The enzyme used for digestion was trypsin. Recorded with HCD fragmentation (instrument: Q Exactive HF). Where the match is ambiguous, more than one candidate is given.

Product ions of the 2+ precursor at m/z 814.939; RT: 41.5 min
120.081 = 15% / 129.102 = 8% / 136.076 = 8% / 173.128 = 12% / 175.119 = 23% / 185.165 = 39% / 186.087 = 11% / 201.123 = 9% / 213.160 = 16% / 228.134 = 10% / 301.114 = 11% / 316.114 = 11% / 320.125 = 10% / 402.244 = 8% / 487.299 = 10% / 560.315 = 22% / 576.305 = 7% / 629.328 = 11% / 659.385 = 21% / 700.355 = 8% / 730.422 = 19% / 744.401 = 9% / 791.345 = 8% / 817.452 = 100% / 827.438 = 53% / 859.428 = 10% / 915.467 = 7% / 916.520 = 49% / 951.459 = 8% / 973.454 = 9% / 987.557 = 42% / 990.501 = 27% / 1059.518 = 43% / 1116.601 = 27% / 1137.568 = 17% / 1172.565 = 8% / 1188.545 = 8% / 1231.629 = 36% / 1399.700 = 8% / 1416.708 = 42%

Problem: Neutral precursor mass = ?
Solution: 1627.863 Da = 2 × (m/z − 1.00728).

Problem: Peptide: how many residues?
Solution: Residue count: 16.

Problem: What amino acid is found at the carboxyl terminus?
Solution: That is arginine (R).

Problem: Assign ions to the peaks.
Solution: 817.452 y8 | 916.520 y9 | 987.557 y10 | 1416.708 y14 | 185.165 a2 | 1231.629 y12 | 1116.601 y11 | 175.119 y1 | 560.315 y5 | 659.385 y6 | 730.422 y7 | 213.160 b2 | 186.087 int(GQ) | 316.114 int(DEA) | 301.114 int(GQD)

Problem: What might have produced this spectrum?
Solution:
1. VIGQDEAVSAVSNAIR (0.99)